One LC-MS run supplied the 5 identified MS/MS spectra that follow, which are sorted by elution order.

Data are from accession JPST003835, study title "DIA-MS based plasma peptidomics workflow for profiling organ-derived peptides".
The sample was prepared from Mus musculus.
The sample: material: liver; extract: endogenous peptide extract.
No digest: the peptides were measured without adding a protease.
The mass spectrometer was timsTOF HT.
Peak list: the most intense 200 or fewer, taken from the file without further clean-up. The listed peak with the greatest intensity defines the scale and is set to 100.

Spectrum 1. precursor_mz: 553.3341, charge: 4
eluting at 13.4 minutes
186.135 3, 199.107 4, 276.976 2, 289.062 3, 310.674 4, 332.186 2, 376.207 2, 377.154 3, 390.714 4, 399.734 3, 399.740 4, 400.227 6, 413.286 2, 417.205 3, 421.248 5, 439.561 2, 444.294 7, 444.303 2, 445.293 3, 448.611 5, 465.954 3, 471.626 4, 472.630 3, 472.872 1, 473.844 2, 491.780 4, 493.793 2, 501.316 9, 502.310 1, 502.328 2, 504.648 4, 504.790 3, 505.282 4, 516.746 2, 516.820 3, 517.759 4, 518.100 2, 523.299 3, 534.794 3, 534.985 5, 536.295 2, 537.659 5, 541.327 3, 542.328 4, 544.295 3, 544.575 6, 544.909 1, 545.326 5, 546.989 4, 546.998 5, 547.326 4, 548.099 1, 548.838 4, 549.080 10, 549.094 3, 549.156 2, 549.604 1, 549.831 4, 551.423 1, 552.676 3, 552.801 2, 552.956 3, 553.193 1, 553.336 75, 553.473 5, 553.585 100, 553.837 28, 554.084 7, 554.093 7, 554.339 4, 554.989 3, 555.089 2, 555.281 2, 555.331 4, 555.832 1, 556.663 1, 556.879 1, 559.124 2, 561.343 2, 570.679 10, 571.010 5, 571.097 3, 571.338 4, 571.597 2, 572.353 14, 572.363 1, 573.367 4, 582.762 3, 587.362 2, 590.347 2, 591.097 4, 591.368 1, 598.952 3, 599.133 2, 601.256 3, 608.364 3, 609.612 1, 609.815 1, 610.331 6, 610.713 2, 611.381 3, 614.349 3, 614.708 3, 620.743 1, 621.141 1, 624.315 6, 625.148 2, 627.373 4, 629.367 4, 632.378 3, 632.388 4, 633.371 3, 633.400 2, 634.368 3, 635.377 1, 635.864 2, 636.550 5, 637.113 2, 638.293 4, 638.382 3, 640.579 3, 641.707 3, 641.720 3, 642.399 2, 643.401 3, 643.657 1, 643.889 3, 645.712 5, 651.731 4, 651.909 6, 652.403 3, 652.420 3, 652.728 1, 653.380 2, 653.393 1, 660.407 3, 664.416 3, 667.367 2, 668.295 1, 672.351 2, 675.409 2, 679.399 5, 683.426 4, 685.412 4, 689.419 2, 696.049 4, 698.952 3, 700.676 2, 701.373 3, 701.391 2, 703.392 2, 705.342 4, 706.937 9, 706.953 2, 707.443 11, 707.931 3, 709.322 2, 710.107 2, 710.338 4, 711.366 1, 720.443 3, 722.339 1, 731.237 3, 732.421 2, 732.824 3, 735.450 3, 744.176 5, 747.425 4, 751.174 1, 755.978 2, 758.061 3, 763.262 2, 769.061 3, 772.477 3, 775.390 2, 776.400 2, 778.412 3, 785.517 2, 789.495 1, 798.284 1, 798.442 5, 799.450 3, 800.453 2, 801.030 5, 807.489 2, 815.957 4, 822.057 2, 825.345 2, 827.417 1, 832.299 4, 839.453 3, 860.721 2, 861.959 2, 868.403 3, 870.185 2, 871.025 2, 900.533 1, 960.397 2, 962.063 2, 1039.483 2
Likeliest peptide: [+42.0106]-SKLSRATRTLKKPEAGGVIR 90%
Molecular formula: C95H172N32O28 | Share of listed intensity explained: 42% | Order taken from the database: S1-K2, L3-A6, T7-K12, G17-V18
Annotated peaks:
390.714,y8-H2O++
399.734,y8++
444.294,y4+
445.293,y4+ isotope
471.626,b12+++
501.316,y5+
546.989,b14+++
547.326,b14+++ isotope
548.838,prec-H2O++++
549.080,prec-NH3++++
553.336,prec++++
553.585,prec++++ isotope
553.837,prec++++ 2nd isotope
554.084,prec++++ 3rd isotope
555.331,y6-NH3+
570.679,b15+++
571.010,b15+++ isotope
572.353,y6+
641.707,b18+++
651.731,y18+++
679.399,b19+++
685.412,b6+
701.391,y7+
706.937,b12++
707.443,b12++ isotope
798.442,y8+
799.450,y8+ isotope
800.453,y8+ 2nd isotope
962.063,b18++

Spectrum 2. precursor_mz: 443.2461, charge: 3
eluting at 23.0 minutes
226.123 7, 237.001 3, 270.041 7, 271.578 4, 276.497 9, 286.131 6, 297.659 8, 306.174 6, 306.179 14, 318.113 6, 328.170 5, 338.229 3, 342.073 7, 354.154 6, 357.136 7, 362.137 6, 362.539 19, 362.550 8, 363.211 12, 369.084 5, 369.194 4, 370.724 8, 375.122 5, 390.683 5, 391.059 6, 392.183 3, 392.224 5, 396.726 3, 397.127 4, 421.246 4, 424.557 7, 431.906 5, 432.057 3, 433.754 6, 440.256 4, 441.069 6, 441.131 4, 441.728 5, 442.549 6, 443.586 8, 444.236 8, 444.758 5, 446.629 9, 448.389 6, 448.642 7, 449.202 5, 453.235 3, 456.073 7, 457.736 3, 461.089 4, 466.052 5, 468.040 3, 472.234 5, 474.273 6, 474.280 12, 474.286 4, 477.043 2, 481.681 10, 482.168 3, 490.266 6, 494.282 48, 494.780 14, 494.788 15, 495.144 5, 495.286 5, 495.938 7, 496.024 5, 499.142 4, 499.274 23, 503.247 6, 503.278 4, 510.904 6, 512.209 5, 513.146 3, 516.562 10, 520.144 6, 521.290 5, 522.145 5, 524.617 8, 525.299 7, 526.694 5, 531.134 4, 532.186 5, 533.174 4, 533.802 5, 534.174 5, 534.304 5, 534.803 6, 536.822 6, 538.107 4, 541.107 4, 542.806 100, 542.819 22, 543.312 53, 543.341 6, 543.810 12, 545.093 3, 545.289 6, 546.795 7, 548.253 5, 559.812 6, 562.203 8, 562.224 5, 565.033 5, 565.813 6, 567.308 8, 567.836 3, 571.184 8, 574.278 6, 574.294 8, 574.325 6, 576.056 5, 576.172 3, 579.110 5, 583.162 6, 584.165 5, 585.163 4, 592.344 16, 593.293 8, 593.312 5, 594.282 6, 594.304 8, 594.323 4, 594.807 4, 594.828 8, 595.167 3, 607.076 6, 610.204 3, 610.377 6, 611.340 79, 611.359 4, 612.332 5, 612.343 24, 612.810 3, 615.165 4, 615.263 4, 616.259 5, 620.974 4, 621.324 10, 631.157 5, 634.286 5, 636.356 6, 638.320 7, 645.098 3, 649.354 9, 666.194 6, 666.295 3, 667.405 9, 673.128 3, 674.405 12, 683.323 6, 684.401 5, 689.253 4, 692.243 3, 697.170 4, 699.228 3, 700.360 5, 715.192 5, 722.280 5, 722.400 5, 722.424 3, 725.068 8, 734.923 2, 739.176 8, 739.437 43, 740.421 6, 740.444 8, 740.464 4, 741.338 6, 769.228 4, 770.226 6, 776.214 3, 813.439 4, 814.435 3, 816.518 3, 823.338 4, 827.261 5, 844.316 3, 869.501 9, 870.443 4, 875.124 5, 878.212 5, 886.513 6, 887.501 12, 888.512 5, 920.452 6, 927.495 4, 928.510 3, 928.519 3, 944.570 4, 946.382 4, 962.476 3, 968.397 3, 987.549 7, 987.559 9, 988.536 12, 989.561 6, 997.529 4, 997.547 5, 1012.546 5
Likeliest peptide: GSVPTFKHLWR 99%
Molecular formula: C63H94N18O14 | Share of listed intensity explained: 33% | Order taken from the database: G1-S2, L9-R11
Annotated peaks:
226.123,b3-H2O+
297.659,y4-NH3++
306.174,y4++
474.273,int(PTFK)
474.280,y3+
494.282,y7++
494.780,y7++ isotope
494.788,y7++ isotope
495.286,y7++ 2nd isotope
533.802,y8-H2O++
534.304,y8-H2O++ isotope
534.803,y8-H2O++ 2nd isotope
542.806,y8++
543.312,y8++ isotope
543.810,y8++ 2nd isotope
592.344,y9++
594.323,y4-NH3+
611.340,y4+
612.343,y4+ isotope
700.360,b7-NH3+
722.400,y5-NH3+
739.437,y5+
740.444,y5+ isotope
886.513,y6+
987.549,y7+

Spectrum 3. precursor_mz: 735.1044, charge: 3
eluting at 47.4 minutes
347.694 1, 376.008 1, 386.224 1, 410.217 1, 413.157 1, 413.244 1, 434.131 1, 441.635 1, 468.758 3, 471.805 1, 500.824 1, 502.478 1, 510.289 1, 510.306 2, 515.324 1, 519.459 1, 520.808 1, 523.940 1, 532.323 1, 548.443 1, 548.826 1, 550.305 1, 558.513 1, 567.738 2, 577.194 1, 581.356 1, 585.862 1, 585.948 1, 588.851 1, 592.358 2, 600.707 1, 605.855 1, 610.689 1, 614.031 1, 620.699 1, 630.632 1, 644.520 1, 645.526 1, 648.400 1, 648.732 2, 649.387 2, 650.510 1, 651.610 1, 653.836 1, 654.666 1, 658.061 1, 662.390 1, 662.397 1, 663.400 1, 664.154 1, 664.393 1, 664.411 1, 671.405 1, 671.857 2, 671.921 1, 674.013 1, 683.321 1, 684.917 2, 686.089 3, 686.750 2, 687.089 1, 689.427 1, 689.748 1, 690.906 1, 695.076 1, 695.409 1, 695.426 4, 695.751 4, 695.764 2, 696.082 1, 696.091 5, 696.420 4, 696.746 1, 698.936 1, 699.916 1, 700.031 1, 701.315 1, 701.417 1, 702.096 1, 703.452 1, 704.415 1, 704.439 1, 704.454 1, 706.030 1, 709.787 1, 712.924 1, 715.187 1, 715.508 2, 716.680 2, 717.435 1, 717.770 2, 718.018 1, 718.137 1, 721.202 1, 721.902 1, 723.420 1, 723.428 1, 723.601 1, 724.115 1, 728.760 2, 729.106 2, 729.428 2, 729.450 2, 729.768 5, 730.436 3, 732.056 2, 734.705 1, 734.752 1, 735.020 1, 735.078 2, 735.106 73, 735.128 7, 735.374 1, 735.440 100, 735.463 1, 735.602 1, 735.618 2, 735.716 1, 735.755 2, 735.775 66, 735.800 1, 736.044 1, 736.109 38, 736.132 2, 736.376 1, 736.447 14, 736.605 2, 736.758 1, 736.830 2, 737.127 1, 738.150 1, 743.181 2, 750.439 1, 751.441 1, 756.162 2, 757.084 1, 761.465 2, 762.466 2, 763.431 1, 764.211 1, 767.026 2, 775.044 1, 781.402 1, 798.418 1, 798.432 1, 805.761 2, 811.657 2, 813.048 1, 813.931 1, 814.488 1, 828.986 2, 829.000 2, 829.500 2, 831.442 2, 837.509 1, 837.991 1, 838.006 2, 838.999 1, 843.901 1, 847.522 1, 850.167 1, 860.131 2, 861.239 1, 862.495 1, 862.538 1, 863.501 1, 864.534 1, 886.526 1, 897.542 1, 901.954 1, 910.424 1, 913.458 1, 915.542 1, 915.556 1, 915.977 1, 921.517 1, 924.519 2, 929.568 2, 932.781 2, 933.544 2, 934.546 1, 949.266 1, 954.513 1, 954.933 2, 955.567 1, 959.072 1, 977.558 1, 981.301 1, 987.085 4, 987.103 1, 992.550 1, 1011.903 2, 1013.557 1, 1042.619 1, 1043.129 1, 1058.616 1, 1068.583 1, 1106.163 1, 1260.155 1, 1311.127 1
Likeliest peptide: [-17.0265]-QIPRILGPGLNKAGKFPSLLT 90%
Molecular formula: C103H171N27O26 | Share of listed intensity explained: 36% | Order taken from the database: Q1-R4, P8-G9, L10-K12, K15-F16, P17-L20
Annotated peaks:
662.390,b13-H2O++
664.393,y13-H2O++
671.405,b13++
690.906,b14-H2O++
699.916,b14++
704.439,b6+
712.924,y14-H2O++
729.106,prec-H2O+++
729.428,prec-NH3+++
735.106,prec+++
735.440,prec+++ isotope
750.439,y15++
761.465,b7+
762.466,b7+ isotope
828.986,b16-NH3++
837.509,b16++
862.495,y8+
863.501,y17++
897.542,b9-H2O+
915.556,b9+
933.544,y9+
934.546,y9+ isotope
977.558,b19-NH3++
1042.619,b20++
1043.129,b20++ isotope

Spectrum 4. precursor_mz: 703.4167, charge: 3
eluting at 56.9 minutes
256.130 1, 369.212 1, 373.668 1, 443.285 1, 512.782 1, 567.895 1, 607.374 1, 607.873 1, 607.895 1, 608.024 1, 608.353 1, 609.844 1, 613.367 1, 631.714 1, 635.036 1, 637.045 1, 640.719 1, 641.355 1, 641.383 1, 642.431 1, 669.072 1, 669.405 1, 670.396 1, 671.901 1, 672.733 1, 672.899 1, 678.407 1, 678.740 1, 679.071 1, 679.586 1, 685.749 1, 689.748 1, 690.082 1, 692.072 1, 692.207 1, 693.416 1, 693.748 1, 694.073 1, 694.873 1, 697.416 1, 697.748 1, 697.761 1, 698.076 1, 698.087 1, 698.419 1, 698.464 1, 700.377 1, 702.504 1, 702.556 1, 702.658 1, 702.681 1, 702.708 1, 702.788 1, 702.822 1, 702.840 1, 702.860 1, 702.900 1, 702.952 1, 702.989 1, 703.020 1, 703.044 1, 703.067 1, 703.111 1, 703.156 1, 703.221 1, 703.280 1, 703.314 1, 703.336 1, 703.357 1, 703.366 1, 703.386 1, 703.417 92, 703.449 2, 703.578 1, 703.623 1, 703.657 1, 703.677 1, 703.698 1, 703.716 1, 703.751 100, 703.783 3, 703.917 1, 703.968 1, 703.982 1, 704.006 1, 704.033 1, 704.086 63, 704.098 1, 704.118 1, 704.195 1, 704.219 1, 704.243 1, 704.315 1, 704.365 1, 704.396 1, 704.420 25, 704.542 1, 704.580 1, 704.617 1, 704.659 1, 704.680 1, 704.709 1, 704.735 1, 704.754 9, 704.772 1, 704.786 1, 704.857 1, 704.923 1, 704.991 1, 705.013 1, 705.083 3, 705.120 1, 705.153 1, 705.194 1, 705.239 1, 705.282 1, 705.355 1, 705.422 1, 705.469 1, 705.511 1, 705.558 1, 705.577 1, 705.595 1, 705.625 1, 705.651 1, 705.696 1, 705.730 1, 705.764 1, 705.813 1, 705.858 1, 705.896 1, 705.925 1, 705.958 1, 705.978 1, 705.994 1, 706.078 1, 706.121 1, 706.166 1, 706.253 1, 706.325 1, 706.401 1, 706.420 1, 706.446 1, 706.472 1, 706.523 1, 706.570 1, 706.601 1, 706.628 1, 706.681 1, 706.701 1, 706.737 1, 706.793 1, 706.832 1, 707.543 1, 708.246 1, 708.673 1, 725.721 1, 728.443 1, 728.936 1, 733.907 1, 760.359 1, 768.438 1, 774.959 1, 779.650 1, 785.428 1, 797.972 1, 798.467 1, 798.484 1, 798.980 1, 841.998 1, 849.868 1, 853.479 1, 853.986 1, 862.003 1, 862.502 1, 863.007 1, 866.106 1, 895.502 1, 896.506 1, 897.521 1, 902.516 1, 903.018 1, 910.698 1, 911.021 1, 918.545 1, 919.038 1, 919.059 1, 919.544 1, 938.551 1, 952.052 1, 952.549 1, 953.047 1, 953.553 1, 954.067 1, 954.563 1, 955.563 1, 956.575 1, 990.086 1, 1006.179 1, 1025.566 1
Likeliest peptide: [+42.0106]-AAALQRIEQLSSRVVRVLG 90%
Molecular formula: C91H162N30O27 | Share of listed intensity explained: 29% | Order taken from the database: A1-A3, Q5-R6, Q9-S11, S12-R13, V14-R16, V17-G19
Annotated peaks:
256.130,b3+
369.212,b4+
443.285,y8++
607.374,y11++
607.873,y11++ isotope
642.431,y6+
671.901,y12++
697.416,prec-H2O+++
697.748,prec-NH3+++
698.087,prec-NH3+++ isotope
698.419,prec-NH3+++ 2nd isotope
703.417,prec+++
728.443,y13++
733.907,b13++
797.972,y14-NH3++
862.003,y15-NH3++
862.502,y15-NH3++ isotope
863.007,y15-NH3++ 2nd isotope
895.502,b8+
896.506,b8+ isotope
902.516,b16-NH3++
903.018,b16-NH3++ isotope
911.021,b16++
918.545,y16-NH3++
952.052,b17-NH3++
952.549,b17-NH3++ isotope
953.047,b17-NH3++ 2nd isotope
953.553,b17-NH3++ 3rd isotope
954.067,y17-NH3++
954.563,y17-NH3++ isotope

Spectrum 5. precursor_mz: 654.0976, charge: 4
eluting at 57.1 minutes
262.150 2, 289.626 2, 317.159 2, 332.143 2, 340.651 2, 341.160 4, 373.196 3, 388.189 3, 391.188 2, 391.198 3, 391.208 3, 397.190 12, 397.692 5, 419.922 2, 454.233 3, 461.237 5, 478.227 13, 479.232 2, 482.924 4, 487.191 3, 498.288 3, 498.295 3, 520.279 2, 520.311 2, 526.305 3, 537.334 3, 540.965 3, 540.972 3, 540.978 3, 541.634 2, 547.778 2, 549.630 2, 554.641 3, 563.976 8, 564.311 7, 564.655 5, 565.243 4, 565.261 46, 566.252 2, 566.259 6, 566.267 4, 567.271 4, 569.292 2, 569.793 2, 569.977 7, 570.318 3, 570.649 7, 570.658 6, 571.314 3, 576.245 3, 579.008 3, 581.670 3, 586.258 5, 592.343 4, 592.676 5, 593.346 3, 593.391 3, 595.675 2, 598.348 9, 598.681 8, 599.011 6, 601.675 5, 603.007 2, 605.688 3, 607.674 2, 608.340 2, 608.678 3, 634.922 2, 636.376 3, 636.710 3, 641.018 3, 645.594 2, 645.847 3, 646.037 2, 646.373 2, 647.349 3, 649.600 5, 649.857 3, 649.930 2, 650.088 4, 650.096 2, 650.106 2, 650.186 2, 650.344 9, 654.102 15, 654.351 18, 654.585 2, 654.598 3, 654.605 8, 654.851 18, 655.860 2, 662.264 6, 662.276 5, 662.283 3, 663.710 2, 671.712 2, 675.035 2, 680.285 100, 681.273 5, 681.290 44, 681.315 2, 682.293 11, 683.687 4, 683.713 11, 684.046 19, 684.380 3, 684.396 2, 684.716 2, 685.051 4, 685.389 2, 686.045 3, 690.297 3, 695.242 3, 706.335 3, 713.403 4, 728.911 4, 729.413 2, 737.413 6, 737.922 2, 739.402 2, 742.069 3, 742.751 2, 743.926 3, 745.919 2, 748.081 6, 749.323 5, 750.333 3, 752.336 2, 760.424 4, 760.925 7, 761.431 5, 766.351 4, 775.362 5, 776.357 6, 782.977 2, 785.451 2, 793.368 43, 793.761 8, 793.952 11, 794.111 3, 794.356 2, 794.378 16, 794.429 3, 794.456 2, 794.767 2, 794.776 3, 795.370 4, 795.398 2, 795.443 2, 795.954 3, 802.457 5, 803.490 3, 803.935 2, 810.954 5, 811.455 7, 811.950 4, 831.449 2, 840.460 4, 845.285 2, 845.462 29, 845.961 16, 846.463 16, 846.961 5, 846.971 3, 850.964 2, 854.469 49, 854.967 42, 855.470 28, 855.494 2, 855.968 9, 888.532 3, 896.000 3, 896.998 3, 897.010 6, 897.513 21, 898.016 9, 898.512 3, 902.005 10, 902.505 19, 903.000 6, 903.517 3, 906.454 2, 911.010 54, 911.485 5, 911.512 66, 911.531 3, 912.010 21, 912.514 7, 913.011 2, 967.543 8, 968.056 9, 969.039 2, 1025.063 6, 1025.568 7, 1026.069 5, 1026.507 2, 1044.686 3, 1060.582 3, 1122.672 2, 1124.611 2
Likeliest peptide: SFHDVYKFIRLLTSILDSSERS 99%
Molecular formula: C118H185N31O36 | Share of listed intensity explained: 66% | Order taken from the database: S1-F2, K7-F8, R21-S22
Annotated peaks:
262.150,y2+
340.651,y6++
388.189,y7-H2O++
391.198,y3+
397.190,y7++
397.692,y7++ isotope
478.227,y4+
479.232,y4+ isotope
487.191,b4+
540.965,b13+++
547.778,y10++
565.261,y5+
566.267,y5+ isotope
569.292,b9++
569.793,b9++ isotope
569.977,b14+++
586.258,b5+
607.674,b15+++
647.349,b10++
649.600,prec-H2O++++
649.857,prec-H2O++++ isotope
654.102,prec++++
654.351,prec++++ isotope
654.598,prec++++ 2nd isotope
654.605,prec++++ 2nd isotope
654.851,prec++++ 3rd isotope
662.276,y6-H2O+
680.285,y6+
681.290,y6+ isotope
682.293,y6+ 2nd isotope
683.713,b17+++
684.046,b17+++ isotope
684.380,b17+++ 2nd isotope
684.716,b17+++ 3rd isotope
748.081,y19+++
749.323,b6+
750.333,b6+ isotope
760.424,b12++
760.925,b12++ isotope
761.431,b12++ 2nd isotope
775.362,y7-H2O+
776.357,y7-NH3+
793.368,y7+
793.761,y20+++
795.443,y14++
810.954,b13++
811.455,b13++ isotope
811.950,b13++ 2nd isotope
845.462,b14-H2O++
845.961,b14-H2O++ isotope
846.463,b14-H2O++ 2nd isotope
846.961,b14-H2O++ 3rd isotope
846.971,b14-H2O++ 3rd isotope
854.469,b14++
854.967,b14++ isotope
855.470,b14++ 2nd isotope
855.968,b14++ 3rd isotope
902.005,b15-H2O++
902.505,b15-NH3++
903.000,b15-NH3++ isotope
906.454,y8+
911.010,b15++
911.512,b15++ isotope
912.010,b15++ 2nd isotope
912.514,b15++ 3rd isotope
967.543,b16++
1025.063,b17++
1025.568,b17++ isotope
1026.069,b17++ 2nd isotope